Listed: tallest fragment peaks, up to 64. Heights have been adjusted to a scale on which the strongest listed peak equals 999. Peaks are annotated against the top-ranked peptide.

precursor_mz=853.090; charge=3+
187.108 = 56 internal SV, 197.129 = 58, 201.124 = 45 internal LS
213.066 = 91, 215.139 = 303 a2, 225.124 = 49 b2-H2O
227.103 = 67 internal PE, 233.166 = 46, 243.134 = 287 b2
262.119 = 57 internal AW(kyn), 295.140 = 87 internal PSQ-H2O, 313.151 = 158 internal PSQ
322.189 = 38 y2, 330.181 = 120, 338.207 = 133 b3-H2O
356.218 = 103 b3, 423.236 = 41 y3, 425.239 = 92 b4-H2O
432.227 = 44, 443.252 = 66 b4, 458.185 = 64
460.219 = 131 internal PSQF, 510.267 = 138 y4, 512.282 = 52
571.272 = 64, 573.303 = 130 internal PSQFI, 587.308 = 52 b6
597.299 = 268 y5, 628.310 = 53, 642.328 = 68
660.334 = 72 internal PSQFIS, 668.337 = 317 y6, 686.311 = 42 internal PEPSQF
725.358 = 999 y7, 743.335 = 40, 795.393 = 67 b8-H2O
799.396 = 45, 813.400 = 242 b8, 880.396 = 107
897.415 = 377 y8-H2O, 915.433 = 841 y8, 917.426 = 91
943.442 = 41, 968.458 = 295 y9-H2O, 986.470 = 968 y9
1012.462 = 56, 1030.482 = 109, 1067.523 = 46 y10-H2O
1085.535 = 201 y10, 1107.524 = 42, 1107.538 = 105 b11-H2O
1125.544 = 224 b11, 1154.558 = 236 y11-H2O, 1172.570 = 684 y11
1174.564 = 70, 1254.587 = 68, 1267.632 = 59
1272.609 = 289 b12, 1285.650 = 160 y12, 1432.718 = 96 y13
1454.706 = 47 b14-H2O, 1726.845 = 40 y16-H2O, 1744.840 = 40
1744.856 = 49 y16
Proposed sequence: EILSSGPEPSQFISVAW(kyn)GASSTFR
Confidence: very likely, 90%
Modifications: oxidation to kynurenine on W17
Molecular formula: C114H173N29O38
Explained intensity: 86%
Source protein: Catalase-peroxidase (katG, A0A2J8CR15)
Taxon: Verticillium dahliae
Observed mass: 2556.248 Da
Residues the ladder does not order: E1-I2, S5-G6, P7-E8, P9-Q11, F23-R24

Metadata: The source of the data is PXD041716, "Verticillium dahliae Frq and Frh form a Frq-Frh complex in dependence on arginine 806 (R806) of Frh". The sample derives from Verticillium dahliae JR2. Mycelia grown 2 days in simulated xylem medium in light; GFP-trap pull-down; chloroform-methanol extraction; trypsin digestion with RapiGest; StageTip cleanup; LC-MS/MS on Q Exactive HF (HCD); MaxQuant/Perseus label-free analysis. Experimental condition: strain: JR2; material: mycelium; medium: simulated xylem medium; time: 2 days; extract: GFP pull-down eluate. For digestion, trypsin was used. Acquisition instrument: Q Exactive HF. Fragment m/z values are singly charged equivalents where a charge could be assigned, and as recorded otherwise.